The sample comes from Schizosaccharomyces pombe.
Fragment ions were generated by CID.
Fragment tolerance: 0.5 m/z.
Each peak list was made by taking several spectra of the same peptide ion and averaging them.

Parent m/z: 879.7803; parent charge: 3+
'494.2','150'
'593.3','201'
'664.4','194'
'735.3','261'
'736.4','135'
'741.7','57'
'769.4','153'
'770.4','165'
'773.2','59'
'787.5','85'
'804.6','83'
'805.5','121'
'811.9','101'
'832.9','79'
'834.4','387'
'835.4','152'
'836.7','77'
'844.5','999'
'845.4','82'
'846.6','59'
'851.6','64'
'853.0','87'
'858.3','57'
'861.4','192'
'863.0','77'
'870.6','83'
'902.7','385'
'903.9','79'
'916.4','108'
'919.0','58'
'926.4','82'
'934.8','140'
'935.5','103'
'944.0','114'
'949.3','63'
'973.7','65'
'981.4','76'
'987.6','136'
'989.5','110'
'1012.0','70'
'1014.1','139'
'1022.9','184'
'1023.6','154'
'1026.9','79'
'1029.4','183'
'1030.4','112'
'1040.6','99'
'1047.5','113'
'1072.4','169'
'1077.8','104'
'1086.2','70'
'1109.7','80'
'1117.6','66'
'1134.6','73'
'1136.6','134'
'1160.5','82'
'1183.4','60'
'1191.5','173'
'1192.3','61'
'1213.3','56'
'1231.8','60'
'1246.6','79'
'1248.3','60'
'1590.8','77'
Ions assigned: 494.2: y(4), 593.3: y(5) +V, 664.4: y(6) +A, 735.3: y(7) +A, 834.4: y(8) +V, 1047.5: y(10) +NV, 1160.5: y(11) +L, 861.4: y(17)(2+), 934.8: y(18)(2+) +F, 769.4: b(7), 916.4: b(8) +F, 1590.8: b(15), 902.7: b(17)(2+) +NV, 987.6: b(19)(2+) +VA, 1022.9: b(20)(2+) +A, 1072.4: b(21)(2+) +V, 1246.6: b(24)(2+) +EM[+15.9949]A, 1014.1: b(20)-H2O(2+), 926.4: y(18)-NH3(2+) or y(18)-H2O(2+), 736.4: y(7) 13C, 835.4: y(8) 13C
Peptide: LLDQEGLFLGGSSC[+57.0215]LNVVAAVEM[+15.9949]AK (confidence 0.90)
Modifications: carbamidomethylation on C14 and oxidation on M23
Elemental formula: C114H189N29O38S2
Calculated monoisotopic mass: 2636.3190 Da
Share of listed intensity explained: 43%
Protein: Cysteine synthase 1 (cys11, O59701)
Position in protein: 278-302